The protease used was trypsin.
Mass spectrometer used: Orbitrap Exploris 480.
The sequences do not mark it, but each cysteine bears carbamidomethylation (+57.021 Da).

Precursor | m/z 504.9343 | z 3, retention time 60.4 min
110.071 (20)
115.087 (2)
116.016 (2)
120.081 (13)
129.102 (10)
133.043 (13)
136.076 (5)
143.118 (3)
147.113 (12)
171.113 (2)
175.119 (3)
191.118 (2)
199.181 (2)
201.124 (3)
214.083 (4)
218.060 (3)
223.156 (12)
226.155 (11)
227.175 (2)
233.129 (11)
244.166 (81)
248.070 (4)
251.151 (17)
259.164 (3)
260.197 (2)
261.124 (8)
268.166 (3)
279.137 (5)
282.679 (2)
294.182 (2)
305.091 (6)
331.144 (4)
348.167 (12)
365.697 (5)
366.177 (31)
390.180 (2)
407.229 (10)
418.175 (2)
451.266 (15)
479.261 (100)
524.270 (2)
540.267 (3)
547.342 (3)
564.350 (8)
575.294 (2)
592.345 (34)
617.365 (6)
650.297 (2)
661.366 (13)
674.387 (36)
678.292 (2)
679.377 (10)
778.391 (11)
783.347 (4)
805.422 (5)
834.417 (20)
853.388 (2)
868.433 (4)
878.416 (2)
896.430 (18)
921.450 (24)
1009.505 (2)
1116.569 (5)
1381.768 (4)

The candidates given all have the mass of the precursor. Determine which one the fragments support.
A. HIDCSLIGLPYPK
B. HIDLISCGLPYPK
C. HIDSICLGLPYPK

Option B. Matches among the b and y ions: 9 for A, 14 for B and 9 for C.

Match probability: 0.99
Fragment assignments: [(110.07, "H immonium"), (129.10, "y1-H2O"), (133.04, "C(cam) immonium"), (136.08, "Y immonium"), (143.12, "int. GL-CO"), (147.11, "y1"), (171.11, "int. GL"), (199.18, "int. LI-CO"), (201.12, "int. IS"), (218.06, "int. CG"), (223.16, "a2"), (226.16, "y2-H2O"), (227.18, "int. LI"), (233.13, "int. PY-CO"), (244.17, "y2"), (248.07, "int. SC"), (251.15, "b2"), (261.12, "int. PY"), (268.17, "int. GLP"), (305.09, "int. SCG"), (331.14, "int. CGL"), (348.17, "b3-H2O"), (366.18, "b3"), (407.23, "y3"), (418.18, "int. ISCG"), (451.27, "a4"), (479.26, "b4"), (564.35, "a5"), (592.35, "b5"), (617.37, "y5"), (661.37, "b6-H2O"), (674.39, "y6"), (679.38, "b6"), (834.42, "y7"), (868.43, "a8"), (878.42, "b8-H2O"), (896.43, "b8"), (921.45, "y8"), (1009.51, "b9")]